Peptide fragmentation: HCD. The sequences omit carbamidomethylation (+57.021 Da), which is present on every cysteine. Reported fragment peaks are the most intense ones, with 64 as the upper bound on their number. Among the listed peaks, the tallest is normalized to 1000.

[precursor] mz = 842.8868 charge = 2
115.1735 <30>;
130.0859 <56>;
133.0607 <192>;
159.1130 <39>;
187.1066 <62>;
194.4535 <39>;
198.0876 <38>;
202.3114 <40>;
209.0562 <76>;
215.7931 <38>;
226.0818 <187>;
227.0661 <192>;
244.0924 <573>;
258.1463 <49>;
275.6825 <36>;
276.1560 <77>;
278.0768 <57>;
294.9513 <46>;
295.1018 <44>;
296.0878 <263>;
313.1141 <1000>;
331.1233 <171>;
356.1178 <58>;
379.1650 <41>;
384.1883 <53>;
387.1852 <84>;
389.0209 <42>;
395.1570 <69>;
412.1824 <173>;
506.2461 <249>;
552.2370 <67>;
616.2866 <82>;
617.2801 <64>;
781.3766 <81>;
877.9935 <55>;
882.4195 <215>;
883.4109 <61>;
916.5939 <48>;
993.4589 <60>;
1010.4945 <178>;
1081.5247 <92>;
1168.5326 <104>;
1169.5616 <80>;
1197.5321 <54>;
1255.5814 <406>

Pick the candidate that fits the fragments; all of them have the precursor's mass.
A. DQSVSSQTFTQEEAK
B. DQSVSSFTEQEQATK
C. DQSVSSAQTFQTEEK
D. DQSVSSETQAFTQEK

Answer: C

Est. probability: 99%
Interpreted peaks: 130.09 (y1-NH3), 159.11 (internal SV-CO), 187.11 (internal SV), 226.08 (b2-H2O), 227.07 (b2-NH3), 244.09 (b2), 258.15 (y2-H2O), 276.16 (y2), 313.11 (b3-H2O), 331.12 (b3), 387.19 (y3-H2O), 412.18 (b4-H2O), 506.25 (y4), 616.29 (y5-H2O), 617.28 (y5-NH3), 781.38 (y6), 882.42 (y7), 993.46 (y8-NH3), 1010.49 (y8), 1081.52 (y9), 1168.53 (y10), 1255.58 (y11)